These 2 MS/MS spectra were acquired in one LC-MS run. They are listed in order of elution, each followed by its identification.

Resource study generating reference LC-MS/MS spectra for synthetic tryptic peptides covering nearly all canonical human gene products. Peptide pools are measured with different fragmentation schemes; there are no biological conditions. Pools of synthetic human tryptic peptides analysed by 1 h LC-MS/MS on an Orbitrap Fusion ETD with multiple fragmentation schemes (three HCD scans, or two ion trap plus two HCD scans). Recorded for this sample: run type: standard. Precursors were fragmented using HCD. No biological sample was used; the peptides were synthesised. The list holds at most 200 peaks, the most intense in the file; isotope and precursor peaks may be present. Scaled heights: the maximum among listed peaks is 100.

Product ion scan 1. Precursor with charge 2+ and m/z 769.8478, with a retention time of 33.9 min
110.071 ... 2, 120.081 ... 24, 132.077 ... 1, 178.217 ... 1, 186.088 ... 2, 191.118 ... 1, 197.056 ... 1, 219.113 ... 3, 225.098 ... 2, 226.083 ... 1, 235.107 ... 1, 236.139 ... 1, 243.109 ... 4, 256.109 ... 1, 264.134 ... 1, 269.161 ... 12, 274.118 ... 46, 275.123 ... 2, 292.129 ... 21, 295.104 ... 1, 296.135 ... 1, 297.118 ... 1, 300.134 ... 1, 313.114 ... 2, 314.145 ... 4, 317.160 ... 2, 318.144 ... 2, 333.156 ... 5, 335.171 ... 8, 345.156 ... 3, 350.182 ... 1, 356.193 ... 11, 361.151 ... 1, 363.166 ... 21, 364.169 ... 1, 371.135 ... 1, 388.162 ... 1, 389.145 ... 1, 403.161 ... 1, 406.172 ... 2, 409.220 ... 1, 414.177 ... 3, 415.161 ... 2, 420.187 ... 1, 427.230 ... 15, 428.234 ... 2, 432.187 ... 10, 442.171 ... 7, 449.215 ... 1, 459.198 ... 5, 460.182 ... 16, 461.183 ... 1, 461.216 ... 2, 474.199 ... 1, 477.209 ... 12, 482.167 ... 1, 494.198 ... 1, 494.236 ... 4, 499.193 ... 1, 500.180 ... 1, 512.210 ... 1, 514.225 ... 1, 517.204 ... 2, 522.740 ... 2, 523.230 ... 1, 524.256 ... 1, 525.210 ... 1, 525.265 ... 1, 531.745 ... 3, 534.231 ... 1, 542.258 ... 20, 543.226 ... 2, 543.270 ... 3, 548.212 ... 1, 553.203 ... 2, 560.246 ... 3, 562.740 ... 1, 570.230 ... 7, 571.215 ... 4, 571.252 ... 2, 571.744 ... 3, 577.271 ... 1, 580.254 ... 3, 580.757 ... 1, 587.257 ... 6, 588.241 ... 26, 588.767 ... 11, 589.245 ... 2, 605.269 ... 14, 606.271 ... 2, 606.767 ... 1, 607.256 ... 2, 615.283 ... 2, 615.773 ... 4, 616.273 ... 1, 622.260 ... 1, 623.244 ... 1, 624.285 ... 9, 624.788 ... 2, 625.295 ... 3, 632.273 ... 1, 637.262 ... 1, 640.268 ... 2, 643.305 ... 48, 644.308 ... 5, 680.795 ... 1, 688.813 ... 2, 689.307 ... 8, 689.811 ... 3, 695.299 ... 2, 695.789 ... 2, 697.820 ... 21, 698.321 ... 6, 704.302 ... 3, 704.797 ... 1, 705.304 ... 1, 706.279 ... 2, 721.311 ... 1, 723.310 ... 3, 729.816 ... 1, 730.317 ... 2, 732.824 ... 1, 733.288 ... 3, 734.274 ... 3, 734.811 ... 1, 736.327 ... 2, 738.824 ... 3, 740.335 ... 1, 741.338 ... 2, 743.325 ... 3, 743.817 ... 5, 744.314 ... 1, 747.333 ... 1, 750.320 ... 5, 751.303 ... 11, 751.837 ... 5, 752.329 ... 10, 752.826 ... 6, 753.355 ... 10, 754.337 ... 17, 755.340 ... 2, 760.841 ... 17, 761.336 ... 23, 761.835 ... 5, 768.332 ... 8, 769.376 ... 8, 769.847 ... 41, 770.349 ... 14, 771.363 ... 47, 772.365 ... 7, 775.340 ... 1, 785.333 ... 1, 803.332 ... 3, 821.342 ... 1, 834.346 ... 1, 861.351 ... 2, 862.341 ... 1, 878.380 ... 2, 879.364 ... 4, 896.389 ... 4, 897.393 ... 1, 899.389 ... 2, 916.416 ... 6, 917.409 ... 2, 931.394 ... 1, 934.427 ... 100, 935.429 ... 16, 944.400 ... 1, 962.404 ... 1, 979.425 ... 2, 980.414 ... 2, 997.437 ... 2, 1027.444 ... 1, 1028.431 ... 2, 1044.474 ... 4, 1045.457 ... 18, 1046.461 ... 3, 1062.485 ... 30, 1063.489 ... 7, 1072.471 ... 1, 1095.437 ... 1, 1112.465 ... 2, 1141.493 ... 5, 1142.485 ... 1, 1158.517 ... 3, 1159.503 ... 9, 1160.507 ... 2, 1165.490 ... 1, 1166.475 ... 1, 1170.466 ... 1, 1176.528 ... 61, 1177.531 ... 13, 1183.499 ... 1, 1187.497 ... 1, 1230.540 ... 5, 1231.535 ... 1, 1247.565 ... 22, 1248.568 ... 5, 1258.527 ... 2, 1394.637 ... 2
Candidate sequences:
1) GSFANQYQTDASHL | 0.99
Monoisotopic mass: 1537.6797 Da
Bond coverage: 12 of 13
Ions assigned: {"110.071": "immonium H", "120.081": "immonium F", "186.088": "int. AN", "191.118": "int. FA-CO", "219.113": "int. FA", "225.098": "int. SH", "235.107": "int. SF", "243.109": "int. NQ", "264.134": "a3", "269.161": "y2", "274.118": "b3-H2O", "275.123": "b3-H2O 13C", "292.129": "b3", "296.135": "int. ASH", "314.145": "int. ANQ", "333.156": "int. FAN", "335.171": "a4", "345.156": "b4-H2O", "356.193": "y3", "363.166": "b4", "364.169": "b4 13C", "406.172": "int. NQY", "409.220": "y4-H2O", "420.187": "int. QYQ", "427.230": "y4", "428.234": "y4 13C", "449.215": "a5", "459.198": "b5-H2O", "460.182": "b5-NH3", "461.183": "b5-NH3 13C", "461.216": "int. FANQ", "477.209": "b5", "522.740": "y9-H2O++", "523.230": "y9-NH3++", "531.745": "y9++", "534.231": "int. NQYQ", "542.258": "y5", "577.271": "a6", "580.254": "y10-NH3++", "580.757": "y10-NH3++ 13C", "587.257": "b6-H2O", "588.241": "b6-NH3", "588.767": "y10++", "589.245": "b6-NH3 13C", "605.269": "b6", "606.271": "b6 13C", "615.283": "y11-H2O++", "615.773": "y11-NH3++", "616.273": "y11-NH3++ 13C", "624.285": "y11++", "624.788": "y11++ 13C", "625.295": "y11++ 13C2", "643.305": "y6", "644.308": "y6 13C", "688.813": "y12-H2O++", "689.307": "y12-NH3++", "689.811": "y12-NH3++ 13C", "695.299": "b13-H2O++", "695.789": "b13-NH3++", "697.820": "y12++", "698.321": "y12++ 13C", "704.302": "b13++", "732.824": "y13-NH3++", "741.338": "y13++", "750.320": "b7-H2O", "751.303": "b7-NH3", "753.355": "y7-H2O", "754.337": "y7-NH3", "755.340": "y7-NH3 13C", "760.841": "parent-H2O++", "761.336": "parent-NH3++", "761.835": "parent-NH3++ 13C", "769.847": "parent++", "770.349": "parent++ 13C", "878.380": "b8-H2O", "879.364": "b8-NH3", "896.389": "b8", "897.393": "b8 13C", "916.416": "y8-H2O", "934.427": "y8", "935.429": "y8 13C", "979.425": "b9-H2O", "980.414": "b9-NH3", "997.437": "b9", "1044.474": "y9-H2O", "1045.457": "y9-NH3", "1046.461": "y9-NH3 13C", "1062.485": "y9", "1063.489": "y9 13C", "1095.437": "b10-NH3", "1112.465": "b10", "1158.517": "y10-H2O", "1159.503": "y10-NH3", "1160.507": "y10-NH3 13C", "1165.490": "b11-H2O", "1166.475": "b11-NH3", "1176.528": "y10", "1177.531": "y10 13C", "1183.499": "b11", "1230.540": "y11-NH3", "1231.535": "y11-NH3 13C", "1247.565": "y11", "1248.568": "y11 13C", "1394.637": "y12"}

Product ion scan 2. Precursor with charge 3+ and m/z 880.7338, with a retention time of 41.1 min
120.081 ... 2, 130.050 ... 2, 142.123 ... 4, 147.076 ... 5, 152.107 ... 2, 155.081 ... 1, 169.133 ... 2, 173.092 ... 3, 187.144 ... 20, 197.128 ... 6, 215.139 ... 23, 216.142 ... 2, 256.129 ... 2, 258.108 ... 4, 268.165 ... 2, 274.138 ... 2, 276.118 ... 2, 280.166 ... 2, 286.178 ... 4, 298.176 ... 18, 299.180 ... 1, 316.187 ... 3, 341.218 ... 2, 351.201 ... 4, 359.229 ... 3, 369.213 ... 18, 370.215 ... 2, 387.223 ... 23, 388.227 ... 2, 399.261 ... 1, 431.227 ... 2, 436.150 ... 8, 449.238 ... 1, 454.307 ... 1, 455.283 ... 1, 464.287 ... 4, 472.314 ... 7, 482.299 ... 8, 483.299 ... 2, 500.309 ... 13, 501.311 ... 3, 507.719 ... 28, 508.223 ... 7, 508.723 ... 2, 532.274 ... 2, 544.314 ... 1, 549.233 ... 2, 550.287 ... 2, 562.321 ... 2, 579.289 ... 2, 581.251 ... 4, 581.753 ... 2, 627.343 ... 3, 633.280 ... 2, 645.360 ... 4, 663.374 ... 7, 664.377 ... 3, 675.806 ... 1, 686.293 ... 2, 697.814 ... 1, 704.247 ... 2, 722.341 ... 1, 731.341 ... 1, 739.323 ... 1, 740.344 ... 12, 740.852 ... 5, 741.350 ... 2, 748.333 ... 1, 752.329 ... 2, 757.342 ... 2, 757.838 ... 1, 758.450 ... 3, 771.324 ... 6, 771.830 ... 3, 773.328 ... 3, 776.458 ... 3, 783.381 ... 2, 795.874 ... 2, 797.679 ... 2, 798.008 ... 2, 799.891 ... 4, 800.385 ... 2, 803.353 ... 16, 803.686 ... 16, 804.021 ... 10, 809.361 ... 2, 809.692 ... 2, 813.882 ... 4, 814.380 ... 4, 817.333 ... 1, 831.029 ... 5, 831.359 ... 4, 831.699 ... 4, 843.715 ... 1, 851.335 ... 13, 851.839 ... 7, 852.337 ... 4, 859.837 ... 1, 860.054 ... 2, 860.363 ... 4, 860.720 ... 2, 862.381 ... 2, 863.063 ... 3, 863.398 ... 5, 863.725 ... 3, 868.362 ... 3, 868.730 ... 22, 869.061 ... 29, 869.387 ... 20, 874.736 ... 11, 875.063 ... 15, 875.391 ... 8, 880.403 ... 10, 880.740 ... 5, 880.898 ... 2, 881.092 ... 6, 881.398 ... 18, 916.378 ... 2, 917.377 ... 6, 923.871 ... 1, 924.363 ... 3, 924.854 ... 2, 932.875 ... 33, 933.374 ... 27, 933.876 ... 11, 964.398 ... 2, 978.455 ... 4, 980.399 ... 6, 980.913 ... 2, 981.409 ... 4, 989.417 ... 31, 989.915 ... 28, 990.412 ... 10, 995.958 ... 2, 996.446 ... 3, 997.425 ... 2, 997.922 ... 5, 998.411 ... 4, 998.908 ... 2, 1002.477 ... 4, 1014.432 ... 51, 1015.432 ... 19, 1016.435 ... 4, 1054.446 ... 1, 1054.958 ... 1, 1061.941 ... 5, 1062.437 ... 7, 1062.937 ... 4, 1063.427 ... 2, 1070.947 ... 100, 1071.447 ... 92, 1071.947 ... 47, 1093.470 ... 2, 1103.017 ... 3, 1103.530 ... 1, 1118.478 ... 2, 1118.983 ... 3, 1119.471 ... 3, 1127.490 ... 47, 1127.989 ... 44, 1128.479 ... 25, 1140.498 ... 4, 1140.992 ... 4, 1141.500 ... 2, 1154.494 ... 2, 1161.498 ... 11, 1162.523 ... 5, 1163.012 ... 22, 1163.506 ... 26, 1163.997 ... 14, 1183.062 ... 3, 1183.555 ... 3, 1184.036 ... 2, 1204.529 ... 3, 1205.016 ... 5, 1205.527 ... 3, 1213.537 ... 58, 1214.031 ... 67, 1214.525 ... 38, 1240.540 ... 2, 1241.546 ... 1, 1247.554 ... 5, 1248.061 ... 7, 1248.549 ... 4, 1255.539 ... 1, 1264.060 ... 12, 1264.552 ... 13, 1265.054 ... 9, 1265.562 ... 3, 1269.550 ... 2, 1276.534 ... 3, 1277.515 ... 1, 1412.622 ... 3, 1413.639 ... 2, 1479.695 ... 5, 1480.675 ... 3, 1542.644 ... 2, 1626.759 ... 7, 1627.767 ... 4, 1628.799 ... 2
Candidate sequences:
1) LTTAIYLYC[+57.0215]HQDFPGSSHIC[+57.0215]EQ | 0.99
Monoisotopic mass: 2639.1785 Da
Bond coverage: 20 of 21
Ions assigned: {"120.081": "immonium F", "130.050": "y1-NH3", "147.076": "y1", "155.081": "int. PG", "173.092": "int. TA", "187.144": "a2", "197.128": "b2-H2O", "215.139": "b2", "216.142": "b2 13C", "256.129": "int. TTA-H2O", "258.108": "y2-H2O", "268.165": "int. TAI-H2O", "274.138": "int. TTA", "276.118": "y2", "286.178": "int. TAI", "298.176": "b3-H2O", "299.180": "b3-H2O 13C", "316.187": "b3", "359.229": "a4", "369.213": "b4-H2O", "370.215": "b4-H2O 13C", "387.223": "b4", "388.227": "b4 13C", "436.150": "y3", "449.238": "int. TAIY", "472.314": "a5", "482.299": "b5-H2O", "483.299": "b5-H2O 13C", "500.309": "b5", "501.311": "b5 13C", "507.719": "y9++", "508.223": "y9++ 13C", "508.723": "y9++ 13C2", "549.233": "y4", "579.289": "int. PGSSHI", "581.251": "y10++", "581.753": "y10++ 13C", "645.360": "b6-H2O", "663.374": "b6", "664.377": "b6 13C", "686.293": "y5", "731.341": "b12-H2O++", "740.344": "b12++", "740.852": "b12++ 13C", "741.350": "b12++ 13C2", "758.450": "b7-H2O", "771.324": "y13++", "771.830": "y13++ 13C", "773.328": "y6", "776.458": "b7", "809.361": "y20+++", "809.692": "y20+++ 13C", "813.882": "b13++", "814.380": "b13++ 13C", "851.335": "y14++", "851.839": "y14++ 13C", "852.337": "y14++ 13C2", "860.363": "y7", "874.736": "parent-H2O+++", "875.063": "parent-H2O+++ 13C", "875.391": "parent-H2O+++ 13C2", "917.377": "y8", "923.871": "y15-H2O++", "924.363": "y15-NH3++", "932.875": "y15++", "933.374": "y15++ 13C", "933.876": "y15++ 13C2", "980.399": "y16-H2O++", "980.913": "y16-NH3++", "981.409": "y16-NH3++ 13C", "989.417": "y16++", "989.915": "y16++ 13C", "990.412": "y16++ 13C2", "1014.432": "y9", "1015.432": "y9 13C", "1016.435": "y9 13C2", "1061.941": "y17-H2O++", "1062.437": "y17-H2O++ 13C", "1062.937": "y17-H2O++ 13C2", "1070.947": "y17++", "1071.447": "y17++ 13C", "1071.947": "y17++ 13C2", "1103.017": "b19++", "1118.478": "y18-H2O++", "1118.983": "y18-NH3++", "1127.490": "y18++", "1127.989": "y18++ 13C", "1154.494": "y19-NH3++", "1161.498": "y10", "1163.012": "y19++", "1163.506": "y19++ 13C", "1204.529": "y20-H2O++", "1205.016": "y20-NH3++", "1205.527": "y20-NH3++ 13C", "1213.537": "y20++", "1214.031": "y20++ 13C", "1214.525": "y20++ 13C2", "1247.554": "b21++", "1248.061": "b21++ 13C", "1255.539": "y21-NH3++", "1264.060": "y21++", "1264.552": "y21++ 13C", "1265.054": "y21++ 13C2", "1265.562": "y21++ 13C3", "1276.534": "y11", "1479.695": "b12", "1626.759": "b13", "1627.767": "b13 13C"}